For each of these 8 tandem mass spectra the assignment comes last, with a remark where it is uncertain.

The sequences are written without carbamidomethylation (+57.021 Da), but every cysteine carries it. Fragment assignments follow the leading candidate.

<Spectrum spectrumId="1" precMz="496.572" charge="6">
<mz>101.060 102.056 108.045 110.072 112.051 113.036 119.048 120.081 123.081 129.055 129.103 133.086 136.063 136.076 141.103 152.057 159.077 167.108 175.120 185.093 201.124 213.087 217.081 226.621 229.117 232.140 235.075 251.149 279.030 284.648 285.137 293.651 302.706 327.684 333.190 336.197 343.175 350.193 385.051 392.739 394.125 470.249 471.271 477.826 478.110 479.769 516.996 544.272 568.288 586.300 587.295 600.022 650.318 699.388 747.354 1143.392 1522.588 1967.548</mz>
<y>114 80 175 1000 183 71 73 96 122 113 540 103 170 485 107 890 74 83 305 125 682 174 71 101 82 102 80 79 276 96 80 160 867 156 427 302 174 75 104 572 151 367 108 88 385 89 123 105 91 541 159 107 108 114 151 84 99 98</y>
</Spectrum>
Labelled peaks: none made
Match: unassigned

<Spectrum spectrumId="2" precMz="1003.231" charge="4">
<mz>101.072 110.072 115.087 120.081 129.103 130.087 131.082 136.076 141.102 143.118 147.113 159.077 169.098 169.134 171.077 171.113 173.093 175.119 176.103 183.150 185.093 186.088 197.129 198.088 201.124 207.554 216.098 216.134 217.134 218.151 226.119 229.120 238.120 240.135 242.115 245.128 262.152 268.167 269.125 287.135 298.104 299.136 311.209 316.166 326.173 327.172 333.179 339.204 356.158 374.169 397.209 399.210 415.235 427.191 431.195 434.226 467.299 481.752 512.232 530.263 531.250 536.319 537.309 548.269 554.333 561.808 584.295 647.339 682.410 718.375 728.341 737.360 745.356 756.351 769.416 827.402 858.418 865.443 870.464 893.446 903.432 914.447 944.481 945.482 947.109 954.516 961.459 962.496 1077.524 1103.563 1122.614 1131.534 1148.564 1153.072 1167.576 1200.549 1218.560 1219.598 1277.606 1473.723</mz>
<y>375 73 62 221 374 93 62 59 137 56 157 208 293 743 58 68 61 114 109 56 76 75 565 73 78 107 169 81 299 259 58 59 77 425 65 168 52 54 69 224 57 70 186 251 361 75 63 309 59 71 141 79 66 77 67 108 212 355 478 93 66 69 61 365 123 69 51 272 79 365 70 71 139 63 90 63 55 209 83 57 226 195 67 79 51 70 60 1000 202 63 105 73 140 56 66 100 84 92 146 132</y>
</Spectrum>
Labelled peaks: none made
Match: no confident match

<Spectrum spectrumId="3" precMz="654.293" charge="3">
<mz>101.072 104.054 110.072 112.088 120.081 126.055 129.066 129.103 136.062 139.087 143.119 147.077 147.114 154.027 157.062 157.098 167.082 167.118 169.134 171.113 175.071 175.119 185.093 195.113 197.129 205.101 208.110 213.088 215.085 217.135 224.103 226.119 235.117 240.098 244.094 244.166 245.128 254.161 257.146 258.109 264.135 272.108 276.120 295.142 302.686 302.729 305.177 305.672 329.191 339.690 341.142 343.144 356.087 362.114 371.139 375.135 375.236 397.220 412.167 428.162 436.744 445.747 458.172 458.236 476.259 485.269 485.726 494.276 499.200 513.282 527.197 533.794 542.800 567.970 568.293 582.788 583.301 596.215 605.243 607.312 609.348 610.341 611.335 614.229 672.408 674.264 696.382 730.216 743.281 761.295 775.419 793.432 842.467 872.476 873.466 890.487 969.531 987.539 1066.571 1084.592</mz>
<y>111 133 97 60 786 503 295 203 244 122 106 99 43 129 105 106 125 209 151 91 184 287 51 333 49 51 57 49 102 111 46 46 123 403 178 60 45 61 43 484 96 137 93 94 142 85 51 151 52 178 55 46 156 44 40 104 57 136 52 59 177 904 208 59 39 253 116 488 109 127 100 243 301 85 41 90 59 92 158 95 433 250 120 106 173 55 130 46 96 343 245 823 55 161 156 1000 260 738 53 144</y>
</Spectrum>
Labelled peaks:
175.119,y1 +R
375.236,y3 +SL
609.348,y5 +PH
305.177,y5++
696.382,y6 +S
793.432,y7 +P
397.220,y7++
890.487,y8 +P
445.747,y8++
987.539,y9 +P
494.276,y9++
1084.592,y10 +P
542.800,y10++
175.071,b2 +SS
356.087,b3 +T[+79.9663]
730.216,b7
339.690,y6-H2O++
775.419,y7-H2O
872.476,y8-H2O
873.466,y8-NH3
436.744,y8-H2O++
969.531,y9-H2O
485.269,y9-H2O++
533.794,y10-H2O++
157.062,b2-H2O
258.109,b3-H3PO4
147.077,a2
101.072,int(GA-CO)
129.066,int(GA)
157.098,int(PS-CO)
167.082,int(PS-H2O)
167.118,int(PP-CO)
185.093,int(PS)
195.113,int(PP)
217.135,int(FP-CO)
235.117,int(PH)
244.094,int(GAD)
245.128,int(FP)
375.135,int(MGAD)
104.054,M immonium
110.072,H immonium
112.088,R-NH3 immonium
120.081,F immonium
Match: SST[+79.9663]MGADFPPPPSPHSLR - 0.45 or SS[+79.9663]TMGADFPPPPSPHSLR - 0.30 or S[+79.9663]STMGADFPPPPSPHSLR - 0.20
Localization is not certain.

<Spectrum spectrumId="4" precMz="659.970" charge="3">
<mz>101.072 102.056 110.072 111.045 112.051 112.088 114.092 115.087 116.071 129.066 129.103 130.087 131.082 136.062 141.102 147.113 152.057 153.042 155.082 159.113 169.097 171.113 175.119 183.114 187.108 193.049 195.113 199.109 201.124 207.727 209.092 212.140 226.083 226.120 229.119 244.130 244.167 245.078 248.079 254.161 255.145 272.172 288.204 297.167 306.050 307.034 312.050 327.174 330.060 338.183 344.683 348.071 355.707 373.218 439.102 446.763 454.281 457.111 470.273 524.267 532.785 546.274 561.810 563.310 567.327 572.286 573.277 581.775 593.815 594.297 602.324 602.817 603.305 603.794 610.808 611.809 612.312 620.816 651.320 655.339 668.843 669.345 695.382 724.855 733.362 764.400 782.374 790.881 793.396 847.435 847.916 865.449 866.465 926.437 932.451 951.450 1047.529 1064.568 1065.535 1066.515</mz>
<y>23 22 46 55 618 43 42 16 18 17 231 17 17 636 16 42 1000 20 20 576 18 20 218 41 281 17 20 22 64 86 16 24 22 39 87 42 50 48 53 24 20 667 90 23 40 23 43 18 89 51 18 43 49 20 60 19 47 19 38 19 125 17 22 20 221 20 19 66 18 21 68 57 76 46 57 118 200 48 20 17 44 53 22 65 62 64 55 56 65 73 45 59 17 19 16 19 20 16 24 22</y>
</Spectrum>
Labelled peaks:
175.119,y1 +R
272.172,y2 +P
581.775,y10++
187.108,b2 +SV
254.161,y2-H2O
255.145,y2-NH3
866.465,y8-H3PO4
1064.568,y10-H3PO4
532.785,y10-H3PO4++
668.843,y13-H3PO4++
733.362,y14-H3PO4++
790.881,y15-H3PO4++
169.097,b2-H2O
159.113,a2
102.056,E immonium
112.088,R-NH3 immonium
669.345,y13-H3PO4++ 13C
Match: SVIDENGTPTSNGPRT[+79.9663]PR - 0.55 or SVIDENGTPTS[+79.9663]NGPRTPR - 0.35 or SVIDENGTPT[+79.9663]SNGPRTPR - 0.10
Localization is not certain.

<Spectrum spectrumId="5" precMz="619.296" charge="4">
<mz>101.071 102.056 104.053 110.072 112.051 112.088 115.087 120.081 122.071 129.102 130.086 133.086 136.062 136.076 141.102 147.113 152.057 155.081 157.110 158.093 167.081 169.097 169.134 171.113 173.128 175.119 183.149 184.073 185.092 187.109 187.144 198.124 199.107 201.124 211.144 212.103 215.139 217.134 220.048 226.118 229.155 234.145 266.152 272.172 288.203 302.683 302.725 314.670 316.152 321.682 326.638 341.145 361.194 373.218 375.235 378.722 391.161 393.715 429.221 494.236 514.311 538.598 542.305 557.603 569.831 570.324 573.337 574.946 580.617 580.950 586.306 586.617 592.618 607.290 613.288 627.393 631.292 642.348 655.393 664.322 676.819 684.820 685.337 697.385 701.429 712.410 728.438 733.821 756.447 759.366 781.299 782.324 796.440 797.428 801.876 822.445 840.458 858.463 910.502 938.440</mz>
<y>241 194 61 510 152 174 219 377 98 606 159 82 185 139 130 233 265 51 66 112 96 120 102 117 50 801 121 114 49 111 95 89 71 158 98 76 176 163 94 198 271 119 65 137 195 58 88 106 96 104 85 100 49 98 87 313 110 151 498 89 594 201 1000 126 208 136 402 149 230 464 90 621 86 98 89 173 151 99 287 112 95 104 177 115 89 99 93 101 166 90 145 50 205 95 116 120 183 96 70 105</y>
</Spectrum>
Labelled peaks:
175.119,y1 +R
288.203,y2 +L
375.235,y3 +S
573.337,y5 +PT
938.440,y8 +PTS[+79.9663]
158.093,b3++ +RSA
429.221,b4 +N
542.305,b5 +L
655.393,b6 +I
378.722,b7++ +T
157.110,y1-H2O
321.682,y6-H3PO4++
840.458,y8-H3PO4
514.311,a5
627.393,a6
341.145,int(PQD)
101.071,Q immonium
102.056,E immonium
110.072,H immonium
112.088,R-NH3 immonium
Match: RSANLITPQDSSHEPTS[+79.9663]PTSLR - 0.95

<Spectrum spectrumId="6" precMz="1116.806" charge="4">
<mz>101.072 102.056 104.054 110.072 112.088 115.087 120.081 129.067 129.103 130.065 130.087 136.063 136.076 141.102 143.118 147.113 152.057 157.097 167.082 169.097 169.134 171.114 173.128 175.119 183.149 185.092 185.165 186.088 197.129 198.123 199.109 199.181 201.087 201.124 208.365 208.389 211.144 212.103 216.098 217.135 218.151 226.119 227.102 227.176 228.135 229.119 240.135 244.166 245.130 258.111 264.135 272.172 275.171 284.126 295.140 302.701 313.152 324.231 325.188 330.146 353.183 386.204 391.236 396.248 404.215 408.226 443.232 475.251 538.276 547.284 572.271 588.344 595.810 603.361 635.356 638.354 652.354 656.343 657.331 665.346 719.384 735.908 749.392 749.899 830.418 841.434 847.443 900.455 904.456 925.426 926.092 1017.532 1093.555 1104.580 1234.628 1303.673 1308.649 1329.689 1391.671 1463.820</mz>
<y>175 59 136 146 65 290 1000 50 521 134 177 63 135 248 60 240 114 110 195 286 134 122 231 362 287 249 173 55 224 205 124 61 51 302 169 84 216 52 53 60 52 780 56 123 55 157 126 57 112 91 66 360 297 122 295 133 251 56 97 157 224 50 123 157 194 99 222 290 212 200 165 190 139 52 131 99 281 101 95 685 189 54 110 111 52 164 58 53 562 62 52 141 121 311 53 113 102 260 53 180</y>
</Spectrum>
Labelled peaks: none made
Match: no confident match

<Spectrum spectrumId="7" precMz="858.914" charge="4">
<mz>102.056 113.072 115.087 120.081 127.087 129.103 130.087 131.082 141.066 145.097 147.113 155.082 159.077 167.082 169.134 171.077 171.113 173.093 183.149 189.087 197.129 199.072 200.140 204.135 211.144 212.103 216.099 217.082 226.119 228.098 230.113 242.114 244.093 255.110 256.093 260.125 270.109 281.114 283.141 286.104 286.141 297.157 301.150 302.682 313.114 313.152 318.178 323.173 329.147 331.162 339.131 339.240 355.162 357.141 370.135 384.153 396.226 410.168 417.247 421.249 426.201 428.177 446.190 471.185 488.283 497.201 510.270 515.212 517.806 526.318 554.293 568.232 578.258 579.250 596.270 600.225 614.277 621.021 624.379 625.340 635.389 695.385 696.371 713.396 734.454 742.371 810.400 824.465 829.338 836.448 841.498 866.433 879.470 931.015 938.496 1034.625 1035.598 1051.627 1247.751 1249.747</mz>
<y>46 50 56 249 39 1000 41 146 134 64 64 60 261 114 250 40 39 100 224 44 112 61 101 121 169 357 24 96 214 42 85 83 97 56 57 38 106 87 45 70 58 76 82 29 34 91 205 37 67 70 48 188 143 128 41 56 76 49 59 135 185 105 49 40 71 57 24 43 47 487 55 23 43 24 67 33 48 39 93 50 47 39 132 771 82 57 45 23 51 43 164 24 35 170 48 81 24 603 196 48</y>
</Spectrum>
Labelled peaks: none made
Match: unknown

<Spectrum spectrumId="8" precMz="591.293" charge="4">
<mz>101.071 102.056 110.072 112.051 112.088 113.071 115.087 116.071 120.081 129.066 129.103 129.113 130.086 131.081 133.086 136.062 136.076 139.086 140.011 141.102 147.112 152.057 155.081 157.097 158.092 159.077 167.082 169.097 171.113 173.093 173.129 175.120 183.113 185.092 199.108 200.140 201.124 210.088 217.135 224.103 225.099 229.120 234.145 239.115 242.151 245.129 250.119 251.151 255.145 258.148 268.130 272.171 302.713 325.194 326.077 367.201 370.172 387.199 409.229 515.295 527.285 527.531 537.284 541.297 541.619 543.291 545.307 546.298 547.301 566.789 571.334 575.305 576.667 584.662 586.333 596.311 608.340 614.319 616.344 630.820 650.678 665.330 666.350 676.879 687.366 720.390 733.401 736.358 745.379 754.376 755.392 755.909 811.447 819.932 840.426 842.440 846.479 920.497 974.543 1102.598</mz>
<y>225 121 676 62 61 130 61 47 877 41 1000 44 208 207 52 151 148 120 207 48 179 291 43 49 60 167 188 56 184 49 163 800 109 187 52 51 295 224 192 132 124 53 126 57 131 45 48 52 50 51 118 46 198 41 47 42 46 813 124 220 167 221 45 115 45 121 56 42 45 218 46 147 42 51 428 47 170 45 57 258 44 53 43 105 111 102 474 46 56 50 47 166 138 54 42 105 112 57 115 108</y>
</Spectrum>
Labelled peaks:
175.120,y1 +R
387.199,y3 +PD
515.295,y4 +K
258.148,y4++
586.333,y5 +A
733.401,y6 +F
367.201,y6++
846.479,y7 +L
974.543,y8 +Q
1102.598,y9 +Q
608.340,y10++ +L
676.879,y11++ +H
720.390,y12++ +S
755.909,y13++ +A
819.932,y14++ +Q
584.662,y15+++ +L
159.077,b2 +AS
326.077,b3 +S[+79.9663]
158.092,y1-NH3
370.172,y3-NH3
543.291,y9-NH3++
754.376,b8-H3PO4
131.081,a2
566.789,prec-H3PO4++++
171.113,int(PT-CO)
173.129,int(SL-CO)
183.113,int(SL-H2O)
199.108,int(PT)
200.140,int(AK)
201.124,int(SL)
225.099,int(SH)
242.151,int(LQ)
251.151,int(HL)
527.285,int(PTSLQ)
101.071,Q immonium
110.072,H immonium
112.088,R-NH3 immonium
120.081,F immonium
129.113,R immonium
Match: ASS[+79.9663]PTSLQASHLQQLFAKPDR - 0.70 or ASSPTS[+79.9663]LQASHLQQLFAKPDR - 0.15 or ASSPT[+79.9663]SLQASHLQQLFAKPDR - 0.10
Localization is not certain.

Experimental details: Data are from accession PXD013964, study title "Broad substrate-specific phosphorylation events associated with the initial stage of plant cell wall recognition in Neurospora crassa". Species: Neurospora crassa. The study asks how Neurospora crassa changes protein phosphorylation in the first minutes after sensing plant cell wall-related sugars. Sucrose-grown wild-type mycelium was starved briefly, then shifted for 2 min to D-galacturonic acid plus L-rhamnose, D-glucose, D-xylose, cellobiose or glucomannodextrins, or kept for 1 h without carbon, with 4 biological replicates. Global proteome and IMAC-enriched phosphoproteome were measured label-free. Mass spectrometer: Q Exactive.